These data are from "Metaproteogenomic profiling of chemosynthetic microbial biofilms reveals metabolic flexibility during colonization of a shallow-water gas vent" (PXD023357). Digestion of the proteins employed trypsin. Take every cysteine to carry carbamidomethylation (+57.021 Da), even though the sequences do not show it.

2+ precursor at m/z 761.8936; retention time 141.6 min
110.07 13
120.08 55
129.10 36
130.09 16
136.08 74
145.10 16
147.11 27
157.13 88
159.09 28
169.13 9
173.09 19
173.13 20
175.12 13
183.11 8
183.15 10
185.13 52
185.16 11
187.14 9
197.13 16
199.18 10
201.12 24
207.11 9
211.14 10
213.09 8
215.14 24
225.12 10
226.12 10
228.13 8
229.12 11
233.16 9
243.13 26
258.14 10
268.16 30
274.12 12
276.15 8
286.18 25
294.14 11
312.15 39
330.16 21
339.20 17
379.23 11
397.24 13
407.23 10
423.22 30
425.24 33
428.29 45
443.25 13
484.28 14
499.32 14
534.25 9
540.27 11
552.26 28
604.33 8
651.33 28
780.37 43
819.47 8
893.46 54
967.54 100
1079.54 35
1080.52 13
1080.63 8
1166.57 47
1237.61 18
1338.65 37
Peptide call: AITASWLEVEFEK
P(correct): 99%
Mods: none | Theoretical neutral mass: 1521.7715 Da | Precursor error: +0.7 ppm | Matched intensity: 61% | Bonds covered: 11 of 12 | Precursor neutral mass: 1521.773 Da | Order not fixed by the main ion series: A1-I2
Marked peaks: 147.11 y1, 276.15 y2, 423.22 y3, 552.26 y4, 651.33 y5, 780.37 y6, 893.46 y7, 1079.54 y8, 540.27 y8^2+, 1166.57 y9, 1237.61 y10, 1338.65 y11, 185.13 b2, 286.18 b3, 129.10 y1-H2O, 130.09 y1-NH3, 258.14 y2-H2O, 534.25 y4-H2O, 268.16 b3-H2O, 339.20 b4-H2O, 157.13 a2, 145.10 internal TA-CO, 173.09 internal TA, 187.14 internal IT-CO, 197.13 internal IT-H2O, 201.12 internal EV-CO, 215.14 internal IT, 225.12 internal LE-H2O, 229.12 internal EV, 243.13 internal LE, 274.12 internal SW, 120.08 Imm-F, 159.09 Imm-W